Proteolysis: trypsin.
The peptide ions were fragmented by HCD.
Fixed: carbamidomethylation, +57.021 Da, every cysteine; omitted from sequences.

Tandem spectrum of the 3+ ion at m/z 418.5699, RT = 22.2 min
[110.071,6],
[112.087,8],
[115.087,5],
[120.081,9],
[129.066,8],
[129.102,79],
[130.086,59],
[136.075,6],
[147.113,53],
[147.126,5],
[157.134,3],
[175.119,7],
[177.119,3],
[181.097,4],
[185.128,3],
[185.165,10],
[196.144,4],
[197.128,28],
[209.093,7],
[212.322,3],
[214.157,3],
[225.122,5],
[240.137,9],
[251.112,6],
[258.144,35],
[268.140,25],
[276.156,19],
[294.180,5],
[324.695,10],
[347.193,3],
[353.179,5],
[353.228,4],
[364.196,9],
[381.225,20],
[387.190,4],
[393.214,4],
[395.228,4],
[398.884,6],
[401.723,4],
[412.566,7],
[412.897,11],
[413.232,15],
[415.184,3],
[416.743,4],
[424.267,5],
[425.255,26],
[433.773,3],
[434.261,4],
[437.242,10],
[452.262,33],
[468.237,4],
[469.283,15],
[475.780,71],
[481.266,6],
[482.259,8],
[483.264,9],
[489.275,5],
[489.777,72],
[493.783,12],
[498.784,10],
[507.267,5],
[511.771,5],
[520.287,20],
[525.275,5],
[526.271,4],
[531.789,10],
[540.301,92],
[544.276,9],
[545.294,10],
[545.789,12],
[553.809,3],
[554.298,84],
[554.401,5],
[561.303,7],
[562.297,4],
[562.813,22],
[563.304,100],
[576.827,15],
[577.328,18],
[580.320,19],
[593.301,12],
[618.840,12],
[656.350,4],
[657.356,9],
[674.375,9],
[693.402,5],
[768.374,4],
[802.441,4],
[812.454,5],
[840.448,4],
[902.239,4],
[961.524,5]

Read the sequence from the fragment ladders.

The neutral mass of the precursor (m/z 418.5699, 3+) is 1252.688 Da.

The y series goes from the C-terminus, and its starting value is water plus a proton (19.018):
y1 147.113: +128.095 = K
y2 276.156: +129.043 = E
y4 561.303: +285.147 = a gap that fits E + R, or V + W (order open)
y5 674.375: +113.072 = L/I
y6 802.441: +128.066 = Q
Gap from the last y ion to MH+: 451.25 = an unresolved gap

Take a proton (1.007) as the start and read the b series from the N-terminus:
b? 268.140: +267.133 = an unresolved gap
b? 381.225: +113.085 = L/I
b? 452.262: +71.037 = A
b? 580.320: +128.058 = Q
b? 693.402: +113.082 = L/I

Combined: {267.133}LAQL{285.147}EK. These steps give only the mass of each gap. Read L as L or I.

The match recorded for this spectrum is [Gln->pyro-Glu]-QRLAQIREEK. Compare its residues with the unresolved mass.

267.133 Da is [Gln->pyro-Glu]-QR, whose residues add up to 267.133.
285.147 Da is RE, whose residues add up to 285.144.
Whole peptide: calculated 1252.689 Da, measured 1252.688.

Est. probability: 99%
What each peak is:
* 112.087 = immonium R-NH3
* 129.102 = y1-H2O
* 130.086 = y1-NH3
* 147.113 = y1
* 157.134 = internal LA-CO
* 185.128 = internal LA
* 251.112 = b2-NH3
* 258.144 = y2-H2O
* 268.140 = b2
* 276.156 = y2
* 353.228 = a3
* 364.196 = b3-NH3
* 381.225 = b3
* 387.190 = y3-H2O
* 393.214 = y6-NH3²⁺
* 401.723 = y6²⁺
* 412.566 = precursor-H2O³⁺
* 412.897 = precursor-NH3³⁺
* 413.232 = precursor-NH3³⁺ isotope
* 416.743 = b7-NH3²⁺
* 424.267 = a4
* 425.255 = b7²⁺
* 437.242 = y7²⁺
* 452.262 = b4
* 481.266 = b8-NH3²⁺
* 489.777 = b8²⁺
* 493.783 = y8²⁺
* 544.276 = y4-NH3
* 545.294 = b9-H2O²⁺
* 545.789 = b9-NH3²⁺
* 554.298 = b9²⁺
* 561.303 = y4
* 580.320 = b5
* 657.356 = y5-NH3
* 674.375 = y5
* 693.402 = b6
* 802.441 = y6
* 961.524 = b8-NH3